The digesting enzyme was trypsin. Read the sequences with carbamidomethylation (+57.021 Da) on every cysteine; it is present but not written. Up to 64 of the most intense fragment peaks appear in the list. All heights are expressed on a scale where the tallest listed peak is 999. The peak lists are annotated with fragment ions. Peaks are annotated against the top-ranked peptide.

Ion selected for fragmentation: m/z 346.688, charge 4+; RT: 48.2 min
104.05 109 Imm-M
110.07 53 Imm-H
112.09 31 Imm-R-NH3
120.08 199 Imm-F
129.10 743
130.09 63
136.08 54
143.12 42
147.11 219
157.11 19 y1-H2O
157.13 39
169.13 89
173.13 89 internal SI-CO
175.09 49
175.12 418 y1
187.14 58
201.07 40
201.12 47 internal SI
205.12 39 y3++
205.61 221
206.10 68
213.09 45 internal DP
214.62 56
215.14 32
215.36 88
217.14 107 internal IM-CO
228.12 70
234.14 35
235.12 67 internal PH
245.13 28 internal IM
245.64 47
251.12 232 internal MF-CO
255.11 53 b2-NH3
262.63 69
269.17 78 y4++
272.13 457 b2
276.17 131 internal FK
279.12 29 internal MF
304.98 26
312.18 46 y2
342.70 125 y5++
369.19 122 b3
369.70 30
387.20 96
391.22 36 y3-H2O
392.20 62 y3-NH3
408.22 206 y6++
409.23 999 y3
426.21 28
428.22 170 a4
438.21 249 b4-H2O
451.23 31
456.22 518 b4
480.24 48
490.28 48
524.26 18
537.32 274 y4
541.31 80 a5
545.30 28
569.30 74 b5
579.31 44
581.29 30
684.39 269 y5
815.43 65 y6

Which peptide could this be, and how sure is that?
RDPSIMFKPHR
Confidence: very high, 99%
Next best: none in contention

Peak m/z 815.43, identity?
The peak at m/z 815.43 belongs to y6, i.e. the last 6 residues (MFKPHR), charge 1+.